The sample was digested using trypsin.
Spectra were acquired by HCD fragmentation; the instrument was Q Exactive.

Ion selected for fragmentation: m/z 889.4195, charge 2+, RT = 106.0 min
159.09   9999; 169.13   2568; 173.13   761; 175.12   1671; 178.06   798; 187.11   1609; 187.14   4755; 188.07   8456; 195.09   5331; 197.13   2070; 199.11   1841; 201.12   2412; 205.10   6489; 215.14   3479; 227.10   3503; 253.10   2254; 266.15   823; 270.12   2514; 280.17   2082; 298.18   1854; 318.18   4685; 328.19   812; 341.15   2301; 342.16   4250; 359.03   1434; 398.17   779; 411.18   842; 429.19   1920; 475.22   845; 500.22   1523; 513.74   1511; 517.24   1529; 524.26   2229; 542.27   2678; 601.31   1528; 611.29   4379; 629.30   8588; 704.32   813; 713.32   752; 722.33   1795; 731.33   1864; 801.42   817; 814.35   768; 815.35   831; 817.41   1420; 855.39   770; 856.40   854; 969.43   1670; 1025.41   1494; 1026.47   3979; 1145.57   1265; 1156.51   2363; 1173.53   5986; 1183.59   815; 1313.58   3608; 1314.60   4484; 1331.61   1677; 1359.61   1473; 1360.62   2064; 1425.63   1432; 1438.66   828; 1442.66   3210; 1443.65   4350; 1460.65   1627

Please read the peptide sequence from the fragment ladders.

Precursor m/z 889.4195, charge 2+, neutral mass 1776.824 Da.

b series from the N-terminal end, starting value H+ (1.007):
b2 195.09: +194.08 = possibly G + H (order not shown)
b3 342.16: +147.07 = F
b4 429.19: +87.03 = S
b5 542.27: +113.08 = L/I
b6 629.30: +87.03 = S
b8 855.39: +226.09 = possibly E + P (order not shown)
b9 969.43: +114.04 = N
b10 1026.47: +57.04 = G
b11 1173.53: +147.06 = F
b12 1359.61: +186.08 = W
b13 1460.65: +101.04 = T
How far from the last b ion to MH+ minus water? 299.17 = possibly L/I + W (order not shown)

These singly charged ions give only part of the sequence: [194.08 Da]FSLS[226.09 Da]NGFWT[299.17 Da]. L is written for L/I.

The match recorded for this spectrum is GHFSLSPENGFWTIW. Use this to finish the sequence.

194.08 = GH (calculated 194.080)
226.09 = PE (calculated 226.095)
299.17 = IW (calculated 299.163)
Whole peptide: calculated 1776.826 Da, measured 1776.824.

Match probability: 99%
Ion assignments: 159.09 [W immonium], 173.13 [int. SL-CO], 187.14 [int. TI-CO], 195.09 [b2+], 197.13 [int. TI-H2O], 199.11 [int. PE-CO], 201.12 [int. SL], 205.10 [y1+], 215.14 [int. TI], 227.10 [int. PE], 280.17 [int. LSP-H2O], 298.18 [int. LSP], 318.18 [y2+], 341.15 [int. PEN], 342.16 [b3+], 398.17 [int. PENG], 411.18 [b4-H2O+], 429.19 [b4+], 513.74 [b10++], 524.26 [b5-H2O+], 542.27 [b5+], 601.31 [a6+], 611.29 [b6-H2O+], 629.30 [b6+], 722.33 [b13-NH3++], 855.39 [b8+], 969.43 [b9+], 1026.47 [b10+], 1156.51 [b11-NH3+], 1173.53 [b11+], 1331.61 [a12+], 1359.61 [b12+], 1360.62 [b12+ 13C], 1442.66 [b13-H2O+], 1443.65 [b13-NH3+], 1460.65 [b13+]